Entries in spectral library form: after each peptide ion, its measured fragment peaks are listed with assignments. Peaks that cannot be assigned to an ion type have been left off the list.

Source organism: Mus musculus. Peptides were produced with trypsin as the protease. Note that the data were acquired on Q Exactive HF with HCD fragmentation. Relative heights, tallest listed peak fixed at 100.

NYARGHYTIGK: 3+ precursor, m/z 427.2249
110.072	28	immonium H
129.102	76	y1-H2O+
130.086	45	y1-NH3+
136.076	100	immonium Y
147.113	52	y1+
186.123	15	y2-H2O+
187.109	8	y2-NH3+
187.145	8	internal-TI-CO
204.134	62	y2+
215.140	5	internal-TI
237.124	5	internal-YT-CO
250.119	33	a2+
265.119	6	internal-YT
317.218	21	y3+
350.168	5	b6++
389.211	6	y10+++
418.266	22	y4+
431.701	5	b7++
473.221	7	b8-H2O++
482.227	8	b8++
501.777	27	y9++
581.332	16	y5+
583.317	30	y10++
671.334	7	a6+
682.304	8	b6-NH3+
699.333	16	b6+
Assignment confidence: confident, 99%

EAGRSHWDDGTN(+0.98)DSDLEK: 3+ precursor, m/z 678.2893
102.055	17	a1+
110.072	45	immonium H
129.103	41	y1-H2O+
130.086	32	y1-NH3+
147.112	69	y1+
159.092	93	immonium W
173.092	19	a2+
258.145	19	y2-H2O+
276.156	21	y2+
389.241	28	y3+
412.696	16	b7++
461.202	35	b8-H2O++
470.203	24	b8++
518.717	31	b9-H2O++
527.719	32	b9++
547.225	21	b10-H2O++
556.230	16	b10++
591.297	29	y5+
610.303	16	a6+
620.289	29	b6-H2O+
638.300	100	b6+
664.265	17	b12++
672.285	35	parent-H2O+++
672.613	65	parent-NH3+++
706.326	26	y6+
712.780	19	b13-H2O++
813.792	49	b15-H2O++
814.304	34	b15-NH3++
821.359	38	y7+
822.814	42	b15++
979.419	39	y9+
1094.443	28	y10+
1209.480	44	y11+
Assignment confidence: confident, 99%